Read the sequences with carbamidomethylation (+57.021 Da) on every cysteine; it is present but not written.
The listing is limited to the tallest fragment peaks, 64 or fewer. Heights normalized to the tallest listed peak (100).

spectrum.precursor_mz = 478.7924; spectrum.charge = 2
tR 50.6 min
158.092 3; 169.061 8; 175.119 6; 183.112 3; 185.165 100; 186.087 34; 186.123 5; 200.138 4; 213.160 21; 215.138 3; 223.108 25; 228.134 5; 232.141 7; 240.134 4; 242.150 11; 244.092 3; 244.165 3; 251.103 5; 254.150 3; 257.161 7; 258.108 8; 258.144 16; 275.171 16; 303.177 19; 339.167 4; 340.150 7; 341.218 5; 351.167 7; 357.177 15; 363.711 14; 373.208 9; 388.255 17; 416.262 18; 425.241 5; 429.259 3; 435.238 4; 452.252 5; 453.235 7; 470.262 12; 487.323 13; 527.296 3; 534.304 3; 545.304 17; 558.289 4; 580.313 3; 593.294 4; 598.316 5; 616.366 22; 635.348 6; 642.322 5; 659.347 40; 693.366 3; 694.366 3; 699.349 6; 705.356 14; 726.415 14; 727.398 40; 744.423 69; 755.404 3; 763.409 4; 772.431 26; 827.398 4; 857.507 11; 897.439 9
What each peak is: 185.17 (a2); 213.16 (b2); 242.15 (internal IQ); 244.17 (y4^2+); 257.16 (y2-H2O); 258.11 (internal QE); 258.14 (y2-NH3); 275.17 (y2); 339.17 (internal QEV-H2O); 341.22 (b3); 357.18 (internal QEV); 363.71 (y6-H2O^2+); 388.26 (y3); 429.26 (y7^2+); 452.25 (b4-H2O); 453.24 (b4-NH3); 470.26 (b4); 487.32 (y4); 616.37 (y5); 726.42 (y6-H2O); 727.40 (y6-NH3); 744.42 (y6); 857.51 (y7)
Shortlist:
* VIQEVIQK, 0.99
Modifications: none
Precursor error: +0.0 ppm
Intensity explained: 55%
Backbone bonds with an ion: 6 of 7
From protein: RNA polymerase sigma factor RpoS (rpoS, O67437)
Organism: Aquifex aeolicus
Order not fixed by the main ion series: Q7-K8

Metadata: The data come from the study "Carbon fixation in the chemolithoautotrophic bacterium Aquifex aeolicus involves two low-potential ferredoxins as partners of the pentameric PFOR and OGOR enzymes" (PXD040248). The sample under study is from Aquifex aeolicus. Experimental condition: strain: VF5; material: cells; medium: SME mineral medium with thiosulfate under H2/CO2; time: late exponential phase; extract: total protein extract (5% SDS), S-Trap digestion. The digestion used trypsin. The fragmentation method was HCD, and the measurements were made on Q Exactive.